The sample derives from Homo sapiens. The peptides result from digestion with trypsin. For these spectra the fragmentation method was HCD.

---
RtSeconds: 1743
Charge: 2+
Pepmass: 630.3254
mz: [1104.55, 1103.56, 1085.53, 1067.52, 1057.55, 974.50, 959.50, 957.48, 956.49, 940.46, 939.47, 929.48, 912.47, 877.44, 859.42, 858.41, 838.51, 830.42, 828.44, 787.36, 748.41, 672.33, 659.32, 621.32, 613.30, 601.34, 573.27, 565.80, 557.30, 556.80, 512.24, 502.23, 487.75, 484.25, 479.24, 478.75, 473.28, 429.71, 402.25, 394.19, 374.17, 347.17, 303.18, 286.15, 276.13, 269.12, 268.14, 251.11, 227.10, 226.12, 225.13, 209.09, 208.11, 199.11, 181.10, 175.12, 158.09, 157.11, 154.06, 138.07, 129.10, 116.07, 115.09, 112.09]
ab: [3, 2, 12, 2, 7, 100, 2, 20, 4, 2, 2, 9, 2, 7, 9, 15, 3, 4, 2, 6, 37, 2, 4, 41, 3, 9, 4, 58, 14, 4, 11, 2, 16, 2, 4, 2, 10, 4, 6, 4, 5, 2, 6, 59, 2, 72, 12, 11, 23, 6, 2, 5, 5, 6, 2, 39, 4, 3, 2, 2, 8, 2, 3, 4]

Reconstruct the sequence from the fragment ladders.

Given a precursor m/z of 630.3254 and a charge of 2+, the neutral mass equals 1258.636 Da.

For the y series, read from the C-terminus and start from water plus a proton (19.018):
y1 175.12: +156.10 = R
y2 303.18: +128.06 = Q
y3 402.25: +99.07 = V
y4 473.28: +71.03 = A
y5 601.34: +128.06 = Q
y6 748.41: +147.07 = F
y8 974.50: +226.09 = perhaps E + P (order unknown)
Remaining mass between the last y ion and MH+: 285.14 = perhaps E + R, or V + W (order unknown)

b ions: N-terminus first, starting mass one proton (1.007):
b2 286.15: +285.14 = perhaps E + R, or V + W (order unknown)
b4 512.24: +226.09 = perhaps E + P (order unknown)
b5 659.32: +147.08 = F
b6 787.36: +128.04 = Q
b7 858.41: +71.05 = A
b8 957.48: +99.07 = V
b9 1085.53: +128.05 = Q
The last b ion falls 156.10 short of MH+ minus water, which corresponds to R

From these steps alone: <285.14><226.09>FQAVQR.

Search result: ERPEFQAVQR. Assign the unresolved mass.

285.14 Da is ER, whose residues add up to 285.144.
226.09 Da is PE, whose residues add up to 226.095.
The whole peptide comes to 1258.642 Da, against 1258.636 measured.

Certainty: near certain, 99%
Annotated peaks: 974.50 [y8] | 269.12 [b2-NH3] | 286.15 [b2] | 565.80 [y9(2+)] | 621.32 [precursor-H2O(2+)] | 175.12 [y1] | 748.41 [y6] | 227.10 [PE internal] | 957.48 [b8] | 487.75 [y8(2+)] | 858.41 [b7] | 557.30 [y9-NH3(2+)] | 1085.53 [b9] | 268.14 [b2-H2O] | 512.24 [b4] | 473.28 [y4] | 929.48 [a8] | 601.34 [y5] | 402.25 [y3] | 199.11 [PE-CO internal] | 787.36 [b6] | 303.18 [y2] | 374.17 [PEF internal] | 209.09 [PE-H2O internal] | 394.19 [b6(2+)] | 956.49 [y8-H2O] | 659.32 [b5] | 479.24 [b8(2+)] | 556.80 [y9-H2O(2+)] | 573.27 [PEFQA internal] | 158.09 [y1-NH3] | 112.09 [imm(R-NH3)] | 429.71 [b7(2+)] | 157.11 [y1-H2O] | 478.75 [y8-H2O(2+)] | 502.23 [PEFQ internal] | 484.25 [a4] | 276.13 [FQ internal] | 939.47 [b8-H2O] | 672.33 [PEFQAV internal] | 1067.52 [b9-H2O] | 347.17 [FQA internal]